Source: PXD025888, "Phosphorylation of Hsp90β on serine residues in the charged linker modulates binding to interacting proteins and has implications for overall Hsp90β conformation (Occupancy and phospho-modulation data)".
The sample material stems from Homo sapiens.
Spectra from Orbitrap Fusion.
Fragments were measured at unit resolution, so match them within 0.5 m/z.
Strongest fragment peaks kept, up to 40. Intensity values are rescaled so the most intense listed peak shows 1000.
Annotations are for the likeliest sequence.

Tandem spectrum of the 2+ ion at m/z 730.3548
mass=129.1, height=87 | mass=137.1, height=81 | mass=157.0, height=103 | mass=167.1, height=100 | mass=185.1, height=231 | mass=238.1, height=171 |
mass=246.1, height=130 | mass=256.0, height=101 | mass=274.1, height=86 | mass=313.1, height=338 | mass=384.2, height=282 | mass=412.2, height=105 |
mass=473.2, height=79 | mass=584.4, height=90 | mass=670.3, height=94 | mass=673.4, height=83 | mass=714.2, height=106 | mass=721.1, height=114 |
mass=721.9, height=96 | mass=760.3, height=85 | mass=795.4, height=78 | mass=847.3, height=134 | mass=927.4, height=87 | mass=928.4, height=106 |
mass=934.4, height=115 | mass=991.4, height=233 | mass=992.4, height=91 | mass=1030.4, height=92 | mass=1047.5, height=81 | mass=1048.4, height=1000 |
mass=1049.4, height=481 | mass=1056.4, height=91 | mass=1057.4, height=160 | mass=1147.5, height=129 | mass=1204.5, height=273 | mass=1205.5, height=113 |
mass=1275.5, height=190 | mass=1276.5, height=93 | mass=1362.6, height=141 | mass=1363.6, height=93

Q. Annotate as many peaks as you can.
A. y5 = 473.2, y7 = 673.4, y8 = 760.3, y9 = 847.3, y10 = 934.4, y11 = 991.4, y12 = 1048.4, y13 = 1147.5, y14 = 1204.5, y16 = 1362.6, b3 = 256.0, b4 = 313.1, b5 = 412.2, y12-H2O = 1030.4, b3-H2O = 238.1, a2 = 157.0, a5 = 384.2, b2-H2O or y1-H2O = 167.1, y1 or b2 = 185.1, y15 or b16 = 1275.5, y11+i = 992.4, y12+i = 1049.4, y14+i = 1205.5, y16+i = 1363.6

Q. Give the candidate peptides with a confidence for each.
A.
1) PSAGVGGSSSSLGSGSR[+10.0083] (prob. 0.99)

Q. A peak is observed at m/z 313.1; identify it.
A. You are looking at b4 at m/z 313.1, which corresponds to the first 4 residues (PSAG), charge 1+.

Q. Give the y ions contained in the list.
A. y5, y7, y8, y9, y10, y11, y12, y13, y14 and y16.

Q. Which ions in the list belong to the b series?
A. b3, b4 and b5.